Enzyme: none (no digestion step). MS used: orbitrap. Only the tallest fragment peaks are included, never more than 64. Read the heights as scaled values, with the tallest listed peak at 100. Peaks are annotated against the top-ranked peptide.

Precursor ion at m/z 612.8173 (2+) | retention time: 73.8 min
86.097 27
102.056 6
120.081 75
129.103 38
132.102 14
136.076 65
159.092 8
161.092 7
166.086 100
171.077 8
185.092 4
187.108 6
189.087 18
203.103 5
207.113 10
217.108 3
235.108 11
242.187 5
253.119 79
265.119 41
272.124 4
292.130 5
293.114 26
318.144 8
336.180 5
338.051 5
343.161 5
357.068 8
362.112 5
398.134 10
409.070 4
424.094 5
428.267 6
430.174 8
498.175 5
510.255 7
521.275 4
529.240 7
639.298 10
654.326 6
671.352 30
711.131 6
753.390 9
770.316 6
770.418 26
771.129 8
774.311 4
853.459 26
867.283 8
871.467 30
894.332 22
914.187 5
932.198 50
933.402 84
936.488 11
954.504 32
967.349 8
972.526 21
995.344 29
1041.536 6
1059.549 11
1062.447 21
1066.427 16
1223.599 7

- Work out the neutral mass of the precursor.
  Multiplying (m/z − 1.00728) by 2 gives a neutral mass of 1223.620 Da.

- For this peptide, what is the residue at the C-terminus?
  Phenylalanine [F].

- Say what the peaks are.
  m/z 86.097: imm L/I
m/z 102.056: imm E
m/z 120.081: imm F
m/z 159.092: imm W
m/z 161.092: int. TS-CO
m/z 166.086: y1
m/z 171.077: int. TS-H2O
m/z 185.092: int. TT-H2O
m/z 189.087: int. TS
m/z 203.103: int. TT
m/z 235.108: y2-H2O
m/z 242.187: b2
m/z 253.119: y2
m/z 336.180: b5^2+
m/z 343.161: int. NEV
m/z 428.267: b3
m/z 430.174: int. WNE
m/z 521.275: b9-H2O^2+
m/z 529.240: int. WNEV
m/z 654.326: b5-NH3
m/z 671.352: b5
m/z 753.390: b6-NH3
m/z 770.418: b6
m/z 853.459: b7-H2O
m/z 871.467: b7
m/z 954.504: b8-H2O
m/z 1041.536: b9-H2O
m/z 1059.549: b9

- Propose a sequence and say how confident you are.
  KLWNEVTTSF, probability 99%

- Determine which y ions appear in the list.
  y1 and y2.